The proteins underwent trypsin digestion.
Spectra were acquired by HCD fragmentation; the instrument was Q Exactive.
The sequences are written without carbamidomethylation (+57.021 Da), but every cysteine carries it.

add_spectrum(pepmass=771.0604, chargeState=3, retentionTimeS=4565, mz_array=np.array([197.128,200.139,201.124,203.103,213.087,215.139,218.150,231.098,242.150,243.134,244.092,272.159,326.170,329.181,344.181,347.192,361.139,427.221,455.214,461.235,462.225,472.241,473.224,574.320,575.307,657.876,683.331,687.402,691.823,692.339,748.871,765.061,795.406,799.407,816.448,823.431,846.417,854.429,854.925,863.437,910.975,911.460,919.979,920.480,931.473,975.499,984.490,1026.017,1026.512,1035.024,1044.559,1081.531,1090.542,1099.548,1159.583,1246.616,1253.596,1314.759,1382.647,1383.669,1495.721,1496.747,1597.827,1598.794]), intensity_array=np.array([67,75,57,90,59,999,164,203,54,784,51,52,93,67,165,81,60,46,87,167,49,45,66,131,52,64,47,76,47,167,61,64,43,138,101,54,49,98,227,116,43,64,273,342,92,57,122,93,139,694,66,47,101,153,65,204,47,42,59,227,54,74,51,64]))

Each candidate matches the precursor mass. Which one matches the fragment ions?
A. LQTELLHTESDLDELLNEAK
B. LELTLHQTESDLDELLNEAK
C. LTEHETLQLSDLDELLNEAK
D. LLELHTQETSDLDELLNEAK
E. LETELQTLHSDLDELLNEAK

E, LETELQTLHSDLDELLNEAK. Matches (b and y ions) = 15 for A, 14 for B, 15 for C, 12 for D and 23 for E.

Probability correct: 99%
Labelled peaks: 200.139 y2-H2O; 201.124 y2-NH3; 203.103 int(ET-CO); 213.087 int(ET-H2O); 215.139 a2; 218.150 y2; 231.098 int(ET); 242.150 int(LQ); 243.134 b2; 244.092 int(NE); 326.170 b3-H2O; 329.181 y3-H2O; 344.181 b3; 347.192 y3; 455.214 b4-H2O; 461.235 y4; 472.241 int(TELQ); 473.224 b4; 574.320 y5; 683.331 y12-H2O^2; 687.402 y6; 692.339 y12^2; 765.061 precursor-H2O^3; 799.407 y14^2; 816.448 y7; 854.429 y15-H2O^2; 854.925 y15-NH3^2; 863.437 y15^2; 910.975 y16-H2O^2; 911.460 b8-NH3; 919.979 y16^2; 920.480 y16^2+i; 931.473 y8; 975.499 y17-H2O^2; 984.490 y17^2; 1026.017 y18-H2O^2; 1026.512 y18-NH3^2; 1035.024 y18^2; 1044.559 y9; 1090.542 y19-H2O^2; 1099.548 y19^2; 1159.583 y10; 1246.616 y11; 1383.669 y12; 1495.721 b13; 1496.747 y13